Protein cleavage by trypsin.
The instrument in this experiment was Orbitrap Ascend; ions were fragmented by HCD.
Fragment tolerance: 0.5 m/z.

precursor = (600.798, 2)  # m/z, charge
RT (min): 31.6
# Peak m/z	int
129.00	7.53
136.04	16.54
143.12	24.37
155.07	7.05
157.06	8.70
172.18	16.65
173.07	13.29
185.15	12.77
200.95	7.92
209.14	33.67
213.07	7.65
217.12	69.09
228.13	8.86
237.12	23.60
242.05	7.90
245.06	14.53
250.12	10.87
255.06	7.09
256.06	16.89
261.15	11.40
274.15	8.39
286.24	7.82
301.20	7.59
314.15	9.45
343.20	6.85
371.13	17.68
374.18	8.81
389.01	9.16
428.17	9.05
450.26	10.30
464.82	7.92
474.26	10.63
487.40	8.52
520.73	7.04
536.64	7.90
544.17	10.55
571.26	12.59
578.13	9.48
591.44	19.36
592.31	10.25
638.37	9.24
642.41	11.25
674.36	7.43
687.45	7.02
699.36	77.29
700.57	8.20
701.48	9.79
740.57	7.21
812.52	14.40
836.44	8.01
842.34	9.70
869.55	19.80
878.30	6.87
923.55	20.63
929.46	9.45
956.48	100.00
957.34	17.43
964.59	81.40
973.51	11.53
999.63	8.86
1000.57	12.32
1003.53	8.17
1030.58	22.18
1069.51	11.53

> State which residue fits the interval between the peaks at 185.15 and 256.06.
Gap: 70.91 | Match: alanine (A) | Residue mass: 71.04

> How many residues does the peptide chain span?
The peptide has 12 residues.

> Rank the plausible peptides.
MLSGIGAEGEAR[Label:13C(6)15N(4)]
Est. probability: 99%

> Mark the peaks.
185.15 y1 | 217.12 a2 | 245.06 b2 | 256.06 y2 | 314.15 b3-H2O | 371.13 b4-H2O | 389.01 b4 | 474.26 a5 | 571.26 y5 | 642.41 y6 | 699.36 y7 | 812.52 y8 | 869.55 y9 | 956.48 y10 | 957.34 y10 13C | 1069.51 y11

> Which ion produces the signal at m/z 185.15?
For m/z 185.15, the assignment is y1: the last residue (R), charge 1+.

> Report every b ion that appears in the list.
b2 and b4.

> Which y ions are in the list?
y1, y2, y5, y6, y7, y8, y9, y10 and y11.

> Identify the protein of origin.
Chromatin assembly factor 1 subunit B (CHAF1B, Q13112), residues 212 to 223.